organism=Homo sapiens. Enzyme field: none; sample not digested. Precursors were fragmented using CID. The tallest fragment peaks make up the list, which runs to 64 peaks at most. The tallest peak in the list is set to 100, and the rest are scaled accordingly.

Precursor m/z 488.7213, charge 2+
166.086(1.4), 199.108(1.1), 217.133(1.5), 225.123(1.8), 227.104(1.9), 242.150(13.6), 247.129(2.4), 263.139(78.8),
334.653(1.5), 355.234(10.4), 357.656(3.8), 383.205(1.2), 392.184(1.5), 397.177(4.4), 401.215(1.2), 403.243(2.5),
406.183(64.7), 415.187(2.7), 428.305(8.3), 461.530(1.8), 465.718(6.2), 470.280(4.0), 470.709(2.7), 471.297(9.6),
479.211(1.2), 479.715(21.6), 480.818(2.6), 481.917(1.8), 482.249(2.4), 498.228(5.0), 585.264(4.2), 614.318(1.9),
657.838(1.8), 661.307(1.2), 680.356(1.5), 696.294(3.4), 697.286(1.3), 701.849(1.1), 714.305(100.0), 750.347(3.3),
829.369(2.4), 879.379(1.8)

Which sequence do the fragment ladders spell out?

The 2+ precursor ion, m/z 488.7213, has neutral mass 975.428 Da.

Beginning at water plus a proton (19.018), read the y ions from the C-terminus:
y1 166.086: +147.068 = F
y2 263.139: +97.053 = P
y3 392.184: +129.045 = E
y4 479.211: +87.027 = S
y6 750.347: +271.136 = possibly D + R (order not shown)
y7 879.379: +129.032 = E
What is left from the last y ion to MH+: 97.06 = P

We read the b series from the N-terminus, starting from a proton (1.007):
b2 227.104: +226.097 = possibly E + P (order not shown)
b3 383.205: +156.101 = R
b4 498.228: +115.023 = D
b5 585.264: +87.036 = S
b6 714.305: +129.041 = E
Subtract the last b ion from the whole peptide (MH+, less water): 244.12 = possibly F + P, or L/I + M (order not shown)

The matched peptide reads PERDSEPF and has a calculated mass of 975.430 Da.

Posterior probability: 0.99
Peak identities: 166.086 (y1 +F) | 263.139 (y2 +P) | 392.184 (y3 +E) | 479.211 (y4 +S) | 750.347 (y6 +RD) | 879.379 (y7 +E) | 227.104 (b2 +PE) | 383.205 (b3 +R) | 498.228 (b4 +D) | 585.264 (b5 +S) | 714.305 (b6 +E) | 357.656 (b6 2+) | 406.183 (b7 2+ +P) | 696.294 (b6-H2O) | 697.286 (b6-NH3) | 397.177 (b7-H2O 2+) | 199.108 (a2) | 479.715 (p-H2O 2+)